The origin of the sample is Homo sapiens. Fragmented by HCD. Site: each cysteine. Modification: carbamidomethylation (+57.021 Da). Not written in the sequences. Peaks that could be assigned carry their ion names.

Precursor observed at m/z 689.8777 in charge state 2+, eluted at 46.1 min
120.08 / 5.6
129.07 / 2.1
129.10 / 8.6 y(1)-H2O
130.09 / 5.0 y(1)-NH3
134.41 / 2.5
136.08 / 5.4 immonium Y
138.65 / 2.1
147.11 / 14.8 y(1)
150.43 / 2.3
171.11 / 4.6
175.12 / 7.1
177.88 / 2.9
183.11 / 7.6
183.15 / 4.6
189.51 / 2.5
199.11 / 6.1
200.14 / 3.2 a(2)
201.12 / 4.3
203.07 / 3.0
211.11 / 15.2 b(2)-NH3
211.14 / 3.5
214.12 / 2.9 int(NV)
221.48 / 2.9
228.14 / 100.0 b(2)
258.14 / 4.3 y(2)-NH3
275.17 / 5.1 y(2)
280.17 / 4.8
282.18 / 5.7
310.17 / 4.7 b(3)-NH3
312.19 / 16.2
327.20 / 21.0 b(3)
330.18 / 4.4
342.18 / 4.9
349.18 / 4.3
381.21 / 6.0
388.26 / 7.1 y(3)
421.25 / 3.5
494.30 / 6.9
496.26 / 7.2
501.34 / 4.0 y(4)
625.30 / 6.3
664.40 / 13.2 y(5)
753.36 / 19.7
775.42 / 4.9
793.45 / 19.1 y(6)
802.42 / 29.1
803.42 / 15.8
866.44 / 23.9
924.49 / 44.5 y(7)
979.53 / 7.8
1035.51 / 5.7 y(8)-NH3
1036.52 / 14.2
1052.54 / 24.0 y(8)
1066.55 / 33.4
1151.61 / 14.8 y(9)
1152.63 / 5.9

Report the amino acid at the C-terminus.
Residue: lysine (K).

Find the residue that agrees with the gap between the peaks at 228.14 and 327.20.
For a gap of 99.06, the match is valine (V), with residue mass 99.07.

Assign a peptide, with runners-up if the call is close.
LNVQMEYLLQK
Estimated probability: 99%
Not ruled out: none

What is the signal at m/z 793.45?
At m/z 793.45: y(6), corresponding to the last 6 residues (EYLLQK), charge 1+.

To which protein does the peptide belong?
Thyroid transcription factor 1-associated protein 26 (CCDC59, Q9P031), residues 226 to 236.

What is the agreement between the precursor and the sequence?
With a calculated m/z of 689.8736, the error comes to +6.0 ppm.